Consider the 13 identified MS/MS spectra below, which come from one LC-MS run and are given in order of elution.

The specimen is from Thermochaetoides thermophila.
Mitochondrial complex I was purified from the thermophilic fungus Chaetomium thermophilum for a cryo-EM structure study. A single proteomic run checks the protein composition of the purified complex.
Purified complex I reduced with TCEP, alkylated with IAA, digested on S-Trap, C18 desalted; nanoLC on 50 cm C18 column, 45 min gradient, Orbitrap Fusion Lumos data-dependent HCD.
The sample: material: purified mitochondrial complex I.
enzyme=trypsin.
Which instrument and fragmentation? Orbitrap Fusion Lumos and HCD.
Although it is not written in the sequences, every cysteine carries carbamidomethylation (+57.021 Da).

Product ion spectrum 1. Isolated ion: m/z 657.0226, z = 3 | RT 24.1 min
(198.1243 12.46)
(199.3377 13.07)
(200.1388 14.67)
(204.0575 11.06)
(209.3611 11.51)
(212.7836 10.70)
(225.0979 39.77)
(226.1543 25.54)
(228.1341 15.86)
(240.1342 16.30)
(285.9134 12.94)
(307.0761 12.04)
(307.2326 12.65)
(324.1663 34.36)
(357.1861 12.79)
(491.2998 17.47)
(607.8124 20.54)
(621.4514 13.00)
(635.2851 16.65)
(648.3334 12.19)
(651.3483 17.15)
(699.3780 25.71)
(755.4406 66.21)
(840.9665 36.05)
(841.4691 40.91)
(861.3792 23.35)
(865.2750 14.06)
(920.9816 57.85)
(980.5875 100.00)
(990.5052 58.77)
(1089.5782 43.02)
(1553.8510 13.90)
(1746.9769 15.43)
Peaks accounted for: 607.8124 [b11 2+], 651.3483 [prec-NH3 3+], 755.4406 [y6], 840.9665 [y15 2+], 841.4691 [y15 2+ M+1], 861.3792 [b8], 920.9816 [y16 2+], 980.5875 [y8]
Candidate peptides: {"KCAAETEAKPKPLELQR": "90%"}
PTMs: only the fixed ones
Precursor error: -0.1 ppm
Observed mass: 1968.046 Da

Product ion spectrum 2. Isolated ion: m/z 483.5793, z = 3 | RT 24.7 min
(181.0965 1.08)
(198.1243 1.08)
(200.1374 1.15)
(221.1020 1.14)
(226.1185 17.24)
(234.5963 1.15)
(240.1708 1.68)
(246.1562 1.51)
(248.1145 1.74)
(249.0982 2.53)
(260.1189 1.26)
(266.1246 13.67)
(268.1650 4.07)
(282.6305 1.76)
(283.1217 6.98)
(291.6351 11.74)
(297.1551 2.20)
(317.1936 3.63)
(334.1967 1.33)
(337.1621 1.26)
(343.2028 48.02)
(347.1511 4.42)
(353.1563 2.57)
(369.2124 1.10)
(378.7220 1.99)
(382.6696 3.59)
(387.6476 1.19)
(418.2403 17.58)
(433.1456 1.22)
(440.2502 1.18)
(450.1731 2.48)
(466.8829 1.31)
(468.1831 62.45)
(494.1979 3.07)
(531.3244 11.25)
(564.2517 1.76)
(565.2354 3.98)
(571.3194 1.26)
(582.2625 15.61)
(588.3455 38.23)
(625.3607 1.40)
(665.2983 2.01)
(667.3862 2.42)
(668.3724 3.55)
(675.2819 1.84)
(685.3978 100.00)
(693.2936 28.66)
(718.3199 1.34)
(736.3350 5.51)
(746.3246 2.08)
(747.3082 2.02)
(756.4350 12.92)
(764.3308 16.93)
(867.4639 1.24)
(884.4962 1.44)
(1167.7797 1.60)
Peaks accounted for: 198.1243 [int. PQ-CO], 226.1185 [int. PQ], 234.5963 [b4 2+], 246.1562 [y2], 248.1145 [b2-H2O], 249.0982 [b2-NH3], 266.1246 [b2], 268.1650 [int. PGL], 283.1217 [b5 2+], 297.1551 [int. PQA], 317.1936 [y3], 334.1967 [y7-H2O 2+], 343.2028 [y7 2+], 347.1511 [b6 2+], 353.1563 [b3], 369.2124 [int. PGLT], 378.7220 [y8 2+], 382.6696 [b7 2+], 418.2403 [y4], 440.2502 [int. PGLTA], 450.1731 [b4-H2O], 468.1831 [b4], 531.3244 [y5], 565.2354 [b5], 571.3194 [y6-NH3], 588.3455 [y6], 665.2983 [a6], 667.3862 [y7-H2O], 668.3724 [y7-NH3], 675.2819 [b6-H2O], 685.3978 [y7], 693.2936 [b6], 736.3350 [a7], 746.3246 [b7-H2O], 747.3082 [b7-NH3], 756.4350 [y8], 764.3308 [b7], 867.4639 [y9-NH3], 884.4962 [y9]
Candidate peptides: {"HQSDPQAPGLTAAR": "99%"}
PTMs: none
Precursor error: -0.5 ppm
Observed mass: 1447.716 Da

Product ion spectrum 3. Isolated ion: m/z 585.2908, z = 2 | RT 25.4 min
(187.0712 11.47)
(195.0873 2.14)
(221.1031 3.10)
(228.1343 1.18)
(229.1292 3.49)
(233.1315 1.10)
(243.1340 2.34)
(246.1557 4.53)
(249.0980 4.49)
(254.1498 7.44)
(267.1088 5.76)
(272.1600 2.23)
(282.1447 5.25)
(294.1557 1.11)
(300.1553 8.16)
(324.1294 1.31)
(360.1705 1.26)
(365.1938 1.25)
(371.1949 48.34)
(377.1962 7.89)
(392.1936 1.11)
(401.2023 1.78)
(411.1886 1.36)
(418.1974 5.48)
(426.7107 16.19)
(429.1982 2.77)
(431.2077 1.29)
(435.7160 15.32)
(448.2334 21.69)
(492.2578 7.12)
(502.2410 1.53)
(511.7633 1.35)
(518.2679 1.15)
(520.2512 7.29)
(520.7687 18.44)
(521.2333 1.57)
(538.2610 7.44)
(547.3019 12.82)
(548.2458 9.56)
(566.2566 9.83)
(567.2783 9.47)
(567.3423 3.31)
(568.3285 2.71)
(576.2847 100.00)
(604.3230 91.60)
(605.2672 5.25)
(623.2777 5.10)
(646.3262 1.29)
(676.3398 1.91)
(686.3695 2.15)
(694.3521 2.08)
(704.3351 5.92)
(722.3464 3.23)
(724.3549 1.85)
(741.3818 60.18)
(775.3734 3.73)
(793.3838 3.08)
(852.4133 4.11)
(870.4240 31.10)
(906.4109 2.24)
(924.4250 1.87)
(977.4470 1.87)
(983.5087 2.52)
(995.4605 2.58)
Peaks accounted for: 187.0712 [b2], 195.0873 [int. HG], 228.1343 [int. GVA], 229.1292 [y2-NH3], 243.1340 [int. IE], 246.1557 [y2], 249.0980 [int. EH-H2O], 267.1088 [int. EH], 272.1600 [a3], 282.1447 [b3-H2O], 294.1557 [y6-NH3 2+], 300.1553 [b3], 324.1294 [int. EHG], 360.1705 [y3-NH3], 365.1938 [int. HGVA], 371.1949 [y7 2+], 377.1962 [y3], 401.2023 [a4], 411.1886 [b4-H2O], 426.7107 [y8-H2O 2+], 429.1982 [b4], 431.2077 [y4-NH3], 435.7160 [y8 2+], 448.2334 [y4], 492.2578 [y9 2+], 511.7633 [y10-H2O 2+], 520.7687 [y10 2+], 538.2610 [a5], 547.3019 [y5], 548.2458 [b5-H2O], 566.2566 [b5], 576.2847 [prec-H2O 2+], 604.3230 [y6], 605.2672 [b6-H2O], 623.2777 [b6], 694.3521 [a7], 704.3351 [b7-H2O], 722.3464 [b7], 724.3549 [y7-NH3], 741.3818 [y7], 775.3734 [b8-H2O], 793.3838 [b8], 852.4133 [y8-H2O], 870.4240 [y8], 906.4109 [b9-H2O], 924.4250 [b9], 977.4470 [b10-H2O], 983.5087 [y9], 995.4605 [b10]
Candidate peptides: {"EGIEHGVAMAR": "99%"}
PTMs: none
Precursor error: +1.0 ppm
Observed mass: 1168.567 Da

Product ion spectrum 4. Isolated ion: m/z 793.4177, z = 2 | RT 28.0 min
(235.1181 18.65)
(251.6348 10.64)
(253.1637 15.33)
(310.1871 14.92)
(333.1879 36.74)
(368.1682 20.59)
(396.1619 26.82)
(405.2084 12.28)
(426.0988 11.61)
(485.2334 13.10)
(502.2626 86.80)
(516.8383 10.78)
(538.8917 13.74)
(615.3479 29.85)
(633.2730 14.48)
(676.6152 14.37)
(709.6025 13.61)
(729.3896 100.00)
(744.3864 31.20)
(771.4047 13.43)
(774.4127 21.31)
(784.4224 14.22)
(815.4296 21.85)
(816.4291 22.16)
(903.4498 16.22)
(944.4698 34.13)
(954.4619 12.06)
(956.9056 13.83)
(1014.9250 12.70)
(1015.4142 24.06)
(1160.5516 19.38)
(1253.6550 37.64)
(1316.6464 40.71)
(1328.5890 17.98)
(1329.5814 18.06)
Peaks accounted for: 253.1637 [b2-NH3], 310.1871 [b3-NH3], 333.1879 [y3], 774.4127 [y8], 784.4224 [prec-H2O 2+], 903.4498 [y9], 1160.5516 [y11], 1253.6550 [b12], 1316.6464 [y13]
Candidate peptides: {"IRGVQEEAGLAETGR": "90%"}
PTMs: none
Precursor error: -0.7 ppm
Observed mass: 1584.821 Da

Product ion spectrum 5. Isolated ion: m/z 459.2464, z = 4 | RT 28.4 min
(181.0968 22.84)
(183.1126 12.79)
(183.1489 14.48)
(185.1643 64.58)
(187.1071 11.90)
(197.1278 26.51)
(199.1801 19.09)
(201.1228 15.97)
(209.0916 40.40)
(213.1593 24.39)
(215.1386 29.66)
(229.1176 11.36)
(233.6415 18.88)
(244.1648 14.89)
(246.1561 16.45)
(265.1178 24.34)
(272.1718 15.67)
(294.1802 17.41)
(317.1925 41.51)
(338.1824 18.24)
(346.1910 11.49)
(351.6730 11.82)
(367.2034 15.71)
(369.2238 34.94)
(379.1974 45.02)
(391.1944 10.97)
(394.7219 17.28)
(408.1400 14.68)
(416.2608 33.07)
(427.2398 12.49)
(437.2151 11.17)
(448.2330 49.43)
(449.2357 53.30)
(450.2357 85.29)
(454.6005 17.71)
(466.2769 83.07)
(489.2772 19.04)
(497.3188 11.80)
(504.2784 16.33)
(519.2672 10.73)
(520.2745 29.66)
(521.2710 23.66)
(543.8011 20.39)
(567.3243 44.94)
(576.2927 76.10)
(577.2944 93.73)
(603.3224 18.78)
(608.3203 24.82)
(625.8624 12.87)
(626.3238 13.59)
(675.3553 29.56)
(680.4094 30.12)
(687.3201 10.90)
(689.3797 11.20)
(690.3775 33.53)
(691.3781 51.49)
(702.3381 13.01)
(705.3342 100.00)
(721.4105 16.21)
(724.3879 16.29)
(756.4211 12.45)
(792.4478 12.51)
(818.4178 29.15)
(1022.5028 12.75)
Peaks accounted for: 199.1801 [a2], 416.2608 [y3], 626.3238 [y11 2+], 721.4105 [y6], 724.3879 [y13 2+], 792.4478 [y7], 1022.5028 [y9]
Candidate peptides: {"ILCPVTKDDAPAHLQR": "90%"}
PTMs: only the fixed ones
Precursor error: -0.1 ppm
Observed mass: 1832.956 Da
Likely also present: EPLGAMAAR (2+, m/z 458.24): 246.1561 [y2], 317.1925 [y3], 448.2330 [y4], 519.2672 [y5], 576.2927 [y6], 689.3797 [y7]

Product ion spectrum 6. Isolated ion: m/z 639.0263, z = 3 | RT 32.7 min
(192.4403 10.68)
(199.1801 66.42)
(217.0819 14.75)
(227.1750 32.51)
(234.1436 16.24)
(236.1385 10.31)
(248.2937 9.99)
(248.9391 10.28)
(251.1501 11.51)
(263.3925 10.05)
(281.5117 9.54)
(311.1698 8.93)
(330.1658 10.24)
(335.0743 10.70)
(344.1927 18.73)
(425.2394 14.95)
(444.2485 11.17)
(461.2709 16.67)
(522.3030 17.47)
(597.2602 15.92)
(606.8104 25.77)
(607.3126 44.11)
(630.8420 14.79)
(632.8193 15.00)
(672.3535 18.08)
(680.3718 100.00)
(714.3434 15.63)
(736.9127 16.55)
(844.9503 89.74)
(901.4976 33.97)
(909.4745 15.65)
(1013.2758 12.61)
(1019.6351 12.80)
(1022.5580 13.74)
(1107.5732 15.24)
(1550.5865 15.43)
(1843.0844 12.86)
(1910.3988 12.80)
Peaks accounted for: 199.1801 [a2], 217.0819 [int. SE], 227.1750 [b2], 234.1436 [y2], 330.1658 [int. LSE], 344.1927 [y3-H2O], 425.2394 [b4-H2O], 444.2485 [y4-NH3], 461.2709 [y4], 680.3718 [y12 2+], 736.9127 [y13 2+], 844.9503 [y15 2+], 901.4976 [y16 2+]
Candidate peptides: {"ILSEIPPRQTGYVVQSK": "90%"}
PTMs: none
Precursor error: -0.2 ppm
Observed mass: 1914.057 Da

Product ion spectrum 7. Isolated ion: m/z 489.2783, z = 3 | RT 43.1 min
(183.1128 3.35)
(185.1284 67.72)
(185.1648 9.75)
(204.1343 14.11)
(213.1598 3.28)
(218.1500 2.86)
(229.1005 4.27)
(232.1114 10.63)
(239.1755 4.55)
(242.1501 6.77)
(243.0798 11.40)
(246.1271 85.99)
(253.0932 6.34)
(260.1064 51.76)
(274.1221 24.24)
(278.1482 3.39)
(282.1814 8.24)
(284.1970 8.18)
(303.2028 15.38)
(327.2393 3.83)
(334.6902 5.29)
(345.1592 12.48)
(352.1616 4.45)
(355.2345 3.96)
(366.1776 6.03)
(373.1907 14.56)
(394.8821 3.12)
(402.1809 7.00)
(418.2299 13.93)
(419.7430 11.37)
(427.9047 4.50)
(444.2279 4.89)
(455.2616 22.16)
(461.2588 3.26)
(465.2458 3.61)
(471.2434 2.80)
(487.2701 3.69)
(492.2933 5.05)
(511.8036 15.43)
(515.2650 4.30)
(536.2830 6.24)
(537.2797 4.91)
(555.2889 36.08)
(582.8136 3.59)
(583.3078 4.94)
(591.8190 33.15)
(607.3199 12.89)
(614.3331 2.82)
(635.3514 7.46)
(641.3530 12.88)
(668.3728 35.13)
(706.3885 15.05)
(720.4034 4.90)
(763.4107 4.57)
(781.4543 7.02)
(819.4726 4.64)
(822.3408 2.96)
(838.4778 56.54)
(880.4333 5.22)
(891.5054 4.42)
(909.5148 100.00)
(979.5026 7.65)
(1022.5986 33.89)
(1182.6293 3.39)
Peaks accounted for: 185.1284 [b2], 185.1648 [int. LV-CO], 204.1343 [y2], 213.1598 [int. LV], 232.1114 [int. VC-CO], 242.1501 [int. IAG], 246.1271 [int. CI-CO], 253.0932 [int. HD], 260.1064 [int. VC], 274.1221 [int. CI], 278.1482 [y5 2+], 284.1970 [b3], 303.2028 [y3], 334.6902 [y6 2+], 345.1592 [int. CIA], 352.1616 [int. HDV], 355.2345 [int. IAGI], 366.1776 [int. IHD], 373.1907 [int. LVC], 394.8821 [y11 3+], 402.1809 [int. CIAG], 418.2299 [y4], 419.7430 [y8 2+], 427.9047 [y12 3+], 444.2279 [b4], 455.2616 [y9 2+], 465.2458 [int. IHDV], 511.8036 [y10 2+], 537.2797 [y5-H2O], 555.2889 [y5], 582.8136 [y11-H2O 2+], 583.3078 [y11-NH3 2+], 591.8190 [y11 2+], 641.3530 [y12 2+], 668.3728 [y6], 781.4543 [y7], 838.4778 [y8], 891.5054 [y9-H2O], 909.5148 [y9], 1022.5986 [y10], 1182.6293 [y11]
Candidate peptides: {"ALVCIAGIIHDVGK": "99%"}
PTMs: only the fixed ones
Precursor error: +0.5 ppm
Observed mass: 1464.813 Da

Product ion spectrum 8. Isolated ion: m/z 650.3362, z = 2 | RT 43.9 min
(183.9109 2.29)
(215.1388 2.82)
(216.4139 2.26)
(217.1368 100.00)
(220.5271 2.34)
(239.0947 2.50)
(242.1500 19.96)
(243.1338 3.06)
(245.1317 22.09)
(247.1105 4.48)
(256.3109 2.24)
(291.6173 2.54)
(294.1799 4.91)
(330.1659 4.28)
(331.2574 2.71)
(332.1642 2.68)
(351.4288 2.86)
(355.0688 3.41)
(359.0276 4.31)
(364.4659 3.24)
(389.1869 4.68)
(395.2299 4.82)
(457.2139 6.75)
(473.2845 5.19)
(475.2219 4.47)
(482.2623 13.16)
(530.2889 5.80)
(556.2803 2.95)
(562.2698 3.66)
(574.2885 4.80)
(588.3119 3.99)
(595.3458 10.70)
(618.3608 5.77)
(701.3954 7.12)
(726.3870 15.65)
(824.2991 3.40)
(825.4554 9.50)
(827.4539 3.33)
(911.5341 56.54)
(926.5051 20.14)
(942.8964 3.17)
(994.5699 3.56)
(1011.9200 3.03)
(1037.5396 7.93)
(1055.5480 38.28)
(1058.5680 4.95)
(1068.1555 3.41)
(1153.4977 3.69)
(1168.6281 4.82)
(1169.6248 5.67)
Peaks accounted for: 215.1388 [int. IE-CO], 217.1368 [a2], 243.1338 [int. IE], 245.1317 [b2], 294.1799 [y2], 330.1659 [int. ETV], 332.1642 [int. TVM], 395.2299 [y3], 457.2139 [b4-H2O], 475.2219 [b4], 482.2623 [y4], 556.2803 [b5-H2O], 574.2885 [b5], 595.3458 [y5], 726.3870 [y6], 825.4554 [y7], 926.5051 [y8], 1037.5396 [y9-H2O], 1055.5480 [y9], 1168.6281 [y10], 1169.6248 [y10 M+1]
Candidate peptides: {"MIETVMLSTFK": "99%"}
PTMs: none
Precursor error: -2.8 ppm
Observed mass: 1298.658 Da
Likely also present: AAVM[Oxidation]PLLDLGQR (2+, m/z 650.36): 242.1500 [b3], 389.1869 [b4], 473.2845 [y4], 588.3119 [y5], 701.3954 [y6], 911.5341 [y8], 1058.5680 [y9]

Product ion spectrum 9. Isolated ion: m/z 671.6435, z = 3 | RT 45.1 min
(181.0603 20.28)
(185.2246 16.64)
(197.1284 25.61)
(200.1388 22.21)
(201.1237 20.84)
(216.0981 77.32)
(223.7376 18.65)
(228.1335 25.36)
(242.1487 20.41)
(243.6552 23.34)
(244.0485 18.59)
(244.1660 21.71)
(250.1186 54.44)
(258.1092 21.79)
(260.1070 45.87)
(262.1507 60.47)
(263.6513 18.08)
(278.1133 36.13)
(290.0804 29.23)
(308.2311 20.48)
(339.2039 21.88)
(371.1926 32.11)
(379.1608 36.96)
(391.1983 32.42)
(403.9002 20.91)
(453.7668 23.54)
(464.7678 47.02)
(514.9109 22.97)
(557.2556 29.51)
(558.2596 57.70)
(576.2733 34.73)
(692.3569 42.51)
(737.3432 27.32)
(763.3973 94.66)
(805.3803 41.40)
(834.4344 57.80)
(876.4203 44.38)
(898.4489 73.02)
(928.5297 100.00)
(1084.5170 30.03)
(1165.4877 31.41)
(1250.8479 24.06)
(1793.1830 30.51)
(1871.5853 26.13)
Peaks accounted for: 250.1186 [a2], 262.1507 [y2], 278.1133 [b2], 391.1983 [b3], 558.2596 [y5-H2O], 576.2733 [y5], 737.3432 [y13-H2O 2+], 805.3803 [y7], 876.4203 [y8], 1165.4877 [y10]
Candidate peptides: {"NYIMQVVCEATQAQDSR": "90%"}
PTMs: only the fixed ones
Precursor error: -0.2 ppm
Observed mass: 2011.909 Da
Likely also present: SQYLSSALVNLAAASTNTAK (3+, m/z 670.69): 216.0981 [b2], 379.1608 [b3], 692.3569 [y7], 763.3973 [y8], 834.4344 [y9]

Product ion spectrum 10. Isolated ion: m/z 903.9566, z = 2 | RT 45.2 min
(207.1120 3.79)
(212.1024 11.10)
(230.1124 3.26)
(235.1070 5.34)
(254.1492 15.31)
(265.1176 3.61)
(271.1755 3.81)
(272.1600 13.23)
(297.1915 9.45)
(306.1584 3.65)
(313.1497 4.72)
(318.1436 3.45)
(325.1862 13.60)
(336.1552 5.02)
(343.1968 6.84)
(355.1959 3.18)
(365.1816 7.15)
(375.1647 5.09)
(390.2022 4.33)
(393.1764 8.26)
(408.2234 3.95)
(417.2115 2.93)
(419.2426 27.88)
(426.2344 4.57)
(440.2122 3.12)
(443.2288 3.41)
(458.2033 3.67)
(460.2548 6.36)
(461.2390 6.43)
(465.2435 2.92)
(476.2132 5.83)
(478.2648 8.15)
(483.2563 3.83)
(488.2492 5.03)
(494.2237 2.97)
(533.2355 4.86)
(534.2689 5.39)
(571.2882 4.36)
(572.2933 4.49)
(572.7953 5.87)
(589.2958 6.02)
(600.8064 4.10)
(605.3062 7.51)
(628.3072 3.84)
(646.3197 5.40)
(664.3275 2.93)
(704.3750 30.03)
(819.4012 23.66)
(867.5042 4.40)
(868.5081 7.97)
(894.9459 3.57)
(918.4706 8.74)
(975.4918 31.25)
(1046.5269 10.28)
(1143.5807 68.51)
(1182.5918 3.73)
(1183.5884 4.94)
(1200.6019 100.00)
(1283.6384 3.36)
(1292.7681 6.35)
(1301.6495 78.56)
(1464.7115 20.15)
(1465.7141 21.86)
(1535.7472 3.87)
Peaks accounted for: 207.1120 [int. AY-CO], 212.1024 [int. GTA-H2O], 230.1124 [int. GTA], 235.1070 [int. AY], 254.1492 [b3-H2O], 265.1176 [int. YT], 272.1600 [b3], 306.1584 [y2], 318.1436 [int. TAY-H2O], 325.1862 [b4-H2O], 336.1552 [int. TAY], 343.1968 [b4], 393.1764 [int. GTAY], 419.2426 [y3], 440.2122 [int. PAGVD], 488.2492 [y9 2+], 534.2689 [y4], 572.2933 [y11 2+], 572.7953 [y11 2+ M+1], 589.2958 [b6-H2O], 600.8064 [y12 2+], 605.3062 [y5], 646.3197 [b7-H2O], 664.3275 [b7], 704.3750 [y6], 819.4012 [y7], 894.9459 [prec-H2O 2+], 918.4706 [y8], 975.4918 [y9], 1046.5269 [y10], 1143.5807 [y11], 1182.5918 [y12-H2O], 1183.5884 [y12-H2O M+1], 1200.6019 [y12], 1283.6384 [y13-H2O], 1301.6495 [y13], 1464.7115 [y14], 1465.7141 [y14 M+1], 1535.7472 [y15]
Candidate peptides: {"IGTAYTGPAGVDVADLMR": "99%"}
PTMs: none
Precursor error: +0.3 ppm
Observed mass: 1805.899 Da

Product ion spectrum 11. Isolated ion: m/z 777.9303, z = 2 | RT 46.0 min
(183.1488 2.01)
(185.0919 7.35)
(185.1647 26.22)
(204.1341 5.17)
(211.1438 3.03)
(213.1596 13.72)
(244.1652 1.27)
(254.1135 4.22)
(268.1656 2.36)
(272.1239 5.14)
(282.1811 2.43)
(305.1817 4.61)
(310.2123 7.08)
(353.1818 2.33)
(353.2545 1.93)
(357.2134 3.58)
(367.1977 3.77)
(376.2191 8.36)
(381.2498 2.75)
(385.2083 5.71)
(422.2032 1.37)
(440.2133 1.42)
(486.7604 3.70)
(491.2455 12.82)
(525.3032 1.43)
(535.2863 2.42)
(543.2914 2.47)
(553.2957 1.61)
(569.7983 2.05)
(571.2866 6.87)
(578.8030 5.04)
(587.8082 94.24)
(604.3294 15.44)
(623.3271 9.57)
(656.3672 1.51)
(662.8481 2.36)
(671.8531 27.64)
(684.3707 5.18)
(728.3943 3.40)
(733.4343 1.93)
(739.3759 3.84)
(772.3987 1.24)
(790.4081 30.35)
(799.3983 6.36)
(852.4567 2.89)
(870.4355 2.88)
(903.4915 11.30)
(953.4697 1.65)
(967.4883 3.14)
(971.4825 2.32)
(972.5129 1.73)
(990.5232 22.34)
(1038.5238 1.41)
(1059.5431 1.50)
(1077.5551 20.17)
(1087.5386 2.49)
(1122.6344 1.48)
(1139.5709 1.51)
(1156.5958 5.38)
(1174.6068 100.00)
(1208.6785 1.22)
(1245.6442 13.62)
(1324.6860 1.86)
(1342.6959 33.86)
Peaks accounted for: 183.1488 [int. LP-CO], 185.0919 [int. PS], 185.1647 [a2], 204.1341 [y2], 211.1438 [int. LP], 213.1596 [b2], 254.1135 [int. PSS-H2O], 272.1239 [int. PSS], 282.1811 [int. LPA], 305.1817 [y3], 310.2123 [b3], 353.1818 [int. PAPS], 353.2545 [a4], 376.2191 [y4], 381.2498 [b4], 385.2083 [int. PSSL], 440.2133 [int. PAPSS], 486.7604 [y9-H2O 2+], 491.2455 [y5], 553.2957 [int. PAPSSL], 571.2866 [int. PSSLW], 578.8030 [y11-H2O 2+], 587.8082 [y11 2+], 604.3294 [y6], 623.3271 [y12 2+], 662.8481 [y13-H2O 2+], 671.8531 [y13 2+], 684.3707 [int. PSSLWI], 728.3943 [y14 2+], 772.3987 [y7-H2O], 790.4081 [y7], 903.4915 [y8], 972.5129 [y9-H2O], 990.5232 [y9], 1059.5431 [y10-H2O], 1077.5551 [y10], 1156.5958 [y11-H2O], 1174.6068 [y11], 1245.6442 [y12], 1324.6860 [y13-H2O], 1342.6959 [y13]
Candidate peptides: {"VLPAPSSLWIDATGK": "99%"}
PTMs: none
Precursor error: +0.5 ppm
Observed mass: 1553.846 Da

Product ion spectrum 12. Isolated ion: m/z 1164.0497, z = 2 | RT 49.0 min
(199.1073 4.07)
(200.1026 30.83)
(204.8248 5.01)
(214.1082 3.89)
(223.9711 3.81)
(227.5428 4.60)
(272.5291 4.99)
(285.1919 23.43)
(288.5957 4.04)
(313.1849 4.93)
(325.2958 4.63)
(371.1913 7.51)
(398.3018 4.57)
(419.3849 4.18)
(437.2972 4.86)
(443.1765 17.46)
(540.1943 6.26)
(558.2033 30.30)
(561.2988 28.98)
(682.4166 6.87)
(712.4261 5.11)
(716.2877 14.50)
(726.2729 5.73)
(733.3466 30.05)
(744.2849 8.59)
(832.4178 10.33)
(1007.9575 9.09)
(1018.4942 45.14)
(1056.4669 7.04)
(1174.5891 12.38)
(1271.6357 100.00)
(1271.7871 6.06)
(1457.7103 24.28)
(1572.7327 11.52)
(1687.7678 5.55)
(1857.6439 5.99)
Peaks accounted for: 199.1073 [int. PT], 200.1026 [b3], 285.1919 [a4], 313.1849 [b4], 443.1765 [int. PTED], 558.2033 [int. PTEDD], 561.2988 [y5], 733.3466 [y7], 744.2849 [int. PTEDDW], 832.4178 [y8], 1007.9575 [y18 2+], 1018.4942 [y9], 1056.4669 [b10], 1174.5891 [y11], 1271.6357 [y12], 1457.7103 [y13], 1572.7327 [y14], 1687.7678 [y15]
Candidate peptides: {"AAGIPTEDDWPGVWVGDTGLDR": "99%"}
PTMs: none
Precursor error: -0.7 ppm
Observed mass: 2326.085 Da

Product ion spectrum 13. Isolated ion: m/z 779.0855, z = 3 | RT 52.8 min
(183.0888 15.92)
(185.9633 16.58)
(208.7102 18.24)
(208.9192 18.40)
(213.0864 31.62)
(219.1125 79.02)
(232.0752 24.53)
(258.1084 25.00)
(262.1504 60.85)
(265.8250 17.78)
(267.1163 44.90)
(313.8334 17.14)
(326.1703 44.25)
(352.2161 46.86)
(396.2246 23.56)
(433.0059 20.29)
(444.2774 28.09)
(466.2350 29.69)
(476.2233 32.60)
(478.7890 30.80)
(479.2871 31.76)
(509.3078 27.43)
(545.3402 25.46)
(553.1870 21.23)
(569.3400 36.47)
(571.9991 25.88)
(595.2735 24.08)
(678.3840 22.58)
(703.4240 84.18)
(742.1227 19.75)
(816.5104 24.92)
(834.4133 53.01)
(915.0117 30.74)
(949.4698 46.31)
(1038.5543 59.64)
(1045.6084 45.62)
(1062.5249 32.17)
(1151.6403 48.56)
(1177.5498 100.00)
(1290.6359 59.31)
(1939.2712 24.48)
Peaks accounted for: 262.1504 [y2], 352.2161 [b7 2+], 444.2774 [b9 2+], 478.7890 [b10-H2O 2+], 479.2871 [b10-H2O 2+ M+1], 545.3402 [y5], 703.4240 [b7], 816.5104 [b8], 834.4133 [y7], 1045.6084 [b11], 1062.5249 [y9], 1177.5498 [y10], 1290.6359 [y11]
Candidate peptides: {"RLPPPAALASAIDDICELAVSR": "90%"}
PTMs: only the fixed ones
Precursor error: -0.8 ppm
Observed mass: 2334.235 Da